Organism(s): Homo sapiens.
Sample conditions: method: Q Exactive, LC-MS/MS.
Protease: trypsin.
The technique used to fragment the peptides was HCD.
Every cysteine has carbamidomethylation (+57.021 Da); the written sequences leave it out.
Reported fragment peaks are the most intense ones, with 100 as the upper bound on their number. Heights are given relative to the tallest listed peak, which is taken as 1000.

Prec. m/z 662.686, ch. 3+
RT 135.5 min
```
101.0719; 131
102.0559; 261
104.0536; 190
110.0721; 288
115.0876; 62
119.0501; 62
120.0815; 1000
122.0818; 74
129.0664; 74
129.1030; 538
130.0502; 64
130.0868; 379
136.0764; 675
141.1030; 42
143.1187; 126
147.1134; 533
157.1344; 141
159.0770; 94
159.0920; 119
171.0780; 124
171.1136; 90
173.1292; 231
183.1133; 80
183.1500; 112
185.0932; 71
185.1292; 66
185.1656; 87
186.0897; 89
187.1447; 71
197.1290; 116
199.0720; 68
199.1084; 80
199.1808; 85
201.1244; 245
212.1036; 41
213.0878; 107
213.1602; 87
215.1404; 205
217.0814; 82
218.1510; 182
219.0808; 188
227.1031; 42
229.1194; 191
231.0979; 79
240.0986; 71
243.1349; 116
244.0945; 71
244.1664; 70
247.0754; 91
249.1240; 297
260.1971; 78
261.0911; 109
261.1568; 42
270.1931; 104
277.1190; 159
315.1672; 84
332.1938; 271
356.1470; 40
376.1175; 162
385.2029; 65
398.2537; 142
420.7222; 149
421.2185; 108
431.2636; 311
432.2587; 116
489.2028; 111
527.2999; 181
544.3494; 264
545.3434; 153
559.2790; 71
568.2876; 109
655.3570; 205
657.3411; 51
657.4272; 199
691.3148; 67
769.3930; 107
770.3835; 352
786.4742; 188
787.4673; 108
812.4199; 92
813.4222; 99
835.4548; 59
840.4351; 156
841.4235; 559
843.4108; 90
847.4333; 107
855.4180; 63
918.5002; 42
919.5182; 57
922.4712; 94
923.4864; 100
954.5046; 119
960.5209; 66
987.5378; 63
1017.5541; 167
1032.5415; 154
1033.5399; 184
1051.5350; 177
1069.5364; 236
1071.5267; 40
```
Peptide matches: {"RLQEQN[Deamidated]AIDMEIIVNAK": "confident"}
PTMs: deamidation on N6; Molecular formula: C84H144N24O29S; Bond coverage: 15 of 16; Protein: UTP--glucose-1-phosphate uridylyltransferase (UGP2, Q16851); Location: 341-357; Organism: Homo sapiens; Neutral mass: 1985.036 Da
Fragment annotation: b7 (841.42), y1-18 (129.10), y1 (147.11), y1-17 (130.09), b6 (770.38), y4 (431.26), y3 (332.19), y5 (544.35), immonium E (102.06), y2-17 (201.12), b9 (1069.54), b5 (655.36), y6 (657.43), immonium M (104.05), y7 (786.47), y9 isotope (1033.54), y2 (218.15), b4 (527.30), b9-18 (1051.54), internal DME (376.12), y9 (1032.54), b3 (398.25), immonium Q (101.07), b8 (954.50), internal IDME (489.20), b7(2+) (421.22), b13-18(2+) (769.39), b2 (270.19), a7 (813.42), y3-17 (315.17), y12-18(2+) (657.34)